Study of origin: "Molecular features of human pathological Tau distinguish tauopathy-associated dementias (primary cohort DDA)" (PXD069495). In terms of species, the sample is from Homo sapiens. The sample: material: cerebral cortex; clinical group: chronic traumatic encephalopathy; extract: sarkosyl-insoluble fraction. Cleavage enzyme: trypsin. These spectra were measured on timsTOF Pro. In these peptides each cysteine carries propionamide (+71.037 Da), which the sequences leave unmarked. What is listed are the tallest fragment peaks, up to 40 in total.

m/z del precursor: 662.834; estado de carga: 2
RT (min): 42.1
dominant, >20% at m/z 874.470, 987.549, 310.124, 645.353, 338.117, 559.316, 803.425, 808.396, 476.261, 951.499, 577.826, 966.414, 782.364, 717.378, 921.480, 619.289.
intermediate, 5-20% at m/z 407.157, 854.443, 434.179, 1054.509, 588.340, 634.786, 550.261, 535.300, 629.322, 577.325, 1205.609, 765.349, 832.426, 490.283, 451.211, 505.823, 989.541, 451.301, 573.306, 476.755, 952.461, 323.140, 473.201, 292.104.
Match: CYIASAGADALAK
Confidence: 90%
Next best: n/a
Source protein: Striatin (STRN, O43815); Position in protein: 765-777; Taxon: Homo sapiens; Precursor neutral mass: 1323.653 Da
Fragment annotation: 310.124 a2; 338.117 b2; 588.340 y6; 645.353 y7; 803.425 y9; 874.470 y10; 987.549 y11